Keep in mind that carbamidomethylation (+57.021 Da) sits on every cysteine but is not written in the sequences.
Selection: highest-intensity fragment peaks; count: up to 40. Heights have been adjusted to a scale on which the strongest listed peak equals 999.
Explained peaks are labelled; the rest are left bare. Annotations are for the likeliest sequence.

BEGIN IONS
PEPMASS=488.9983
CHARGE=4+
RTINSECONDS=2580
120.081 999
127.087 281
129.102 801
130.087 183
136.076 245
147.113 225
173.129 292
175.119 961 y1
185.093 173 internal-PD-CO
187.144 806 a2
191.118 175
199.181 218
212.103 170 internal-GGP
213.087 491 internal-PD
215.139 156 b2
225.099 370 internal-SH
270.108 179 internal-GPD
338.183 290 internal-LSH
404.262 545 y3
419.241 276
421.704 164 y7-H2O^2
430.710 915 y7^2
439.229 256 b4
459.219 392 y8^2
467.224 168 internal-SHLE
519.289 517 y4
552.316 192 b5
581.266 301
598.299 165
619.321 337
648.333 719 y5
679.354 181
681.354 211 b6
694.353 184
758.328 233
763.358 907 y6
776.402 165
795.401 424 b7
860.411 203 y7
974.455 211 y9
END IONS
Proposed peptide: TLSHLENLAGGPDEDTKR
Estimated probability: 0.99
Calculated mass: 1951.9599 Da; Mass error: +2.1 ppm; Share of listed intensity explained: 64%; Cleavages seen: 13 of 17; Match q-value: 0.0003; From protein: Histidine--tRNA ligase (hisS, P60920); Species: Treponema denticola

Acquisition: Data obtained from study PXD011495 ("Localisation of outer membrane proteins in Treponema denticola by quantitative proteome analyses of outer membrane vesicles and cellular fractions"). Taxonomy: Treponema denticola ATCC 35405. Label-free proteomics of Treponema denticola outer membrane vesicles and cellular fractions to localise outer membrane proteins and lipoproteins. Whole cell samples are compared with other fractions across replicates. Recorded for this sample: strain: ATCC 35405. Digestion of the proteins employed trypsin. Run on Q Exactive, fragmented with HCD.